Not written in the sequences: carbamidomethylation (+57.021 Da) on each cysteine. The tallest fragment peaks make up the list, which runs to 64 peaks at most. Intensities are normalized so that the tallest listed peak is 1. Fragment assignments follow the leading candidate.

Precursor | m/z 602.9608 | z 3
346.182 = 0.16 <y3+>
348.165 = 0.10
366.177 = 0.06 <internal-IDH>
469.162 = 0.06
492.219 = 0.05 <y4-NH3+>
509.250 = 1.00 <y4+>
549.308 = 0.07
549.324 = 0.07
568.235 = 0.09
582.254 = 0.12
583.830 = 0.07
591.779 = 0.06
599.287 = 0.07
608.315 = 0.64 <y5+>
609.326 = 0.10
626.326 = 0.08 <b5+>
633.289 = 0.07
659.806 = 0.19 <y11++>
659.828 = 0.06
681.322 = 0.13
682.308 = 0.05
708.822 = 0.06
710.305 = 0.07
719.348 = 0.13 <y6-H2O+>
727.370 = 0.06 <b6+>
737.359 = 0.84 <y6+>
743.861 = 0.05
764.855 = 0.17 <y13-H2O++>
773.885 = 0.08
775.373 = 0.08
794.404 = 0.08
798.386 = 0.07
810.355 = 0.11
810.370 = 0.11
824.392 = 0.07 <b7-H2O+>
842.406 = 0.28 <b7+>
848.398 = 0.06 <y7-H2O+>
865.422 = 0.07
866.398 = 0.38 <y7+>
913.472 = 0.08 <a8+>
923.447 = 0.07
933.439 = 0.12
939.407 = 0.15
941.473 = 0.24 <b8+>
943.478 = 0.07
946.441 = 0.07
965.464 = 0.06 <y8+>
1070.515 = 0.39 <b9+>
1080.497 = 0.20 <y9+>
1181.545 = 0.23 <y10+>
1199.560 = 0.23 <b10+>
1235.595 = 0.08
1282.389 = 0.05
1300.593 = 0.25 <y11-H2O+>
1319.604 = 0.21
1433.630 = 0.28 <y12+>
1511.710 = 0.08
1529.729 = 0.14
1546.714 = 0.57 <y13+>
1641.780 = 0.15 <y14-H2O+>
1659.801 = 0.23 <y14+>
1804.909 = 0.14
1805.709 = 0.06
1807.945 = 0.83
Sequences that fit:
* FIIDHTDVEEVYNGR	0.99
Modified residues: none; Elemental formula: C80H119N21O27; Error: +1.2 ppm; Intensity explained: 64%; Species: Chryseobacterium nematophagum; Observed mass: 1805.861 Da

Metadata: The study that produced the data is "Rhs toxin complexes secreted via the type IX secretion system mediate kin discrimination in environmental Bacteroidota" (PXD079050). This one is from Chryseobacterium nematophagum. Sample details: material: culture supernatant (secreted proteins); time: overnight culture; extract: TCA precipitation. Cleaved with trypsin. Data were collected on timsTOF HT.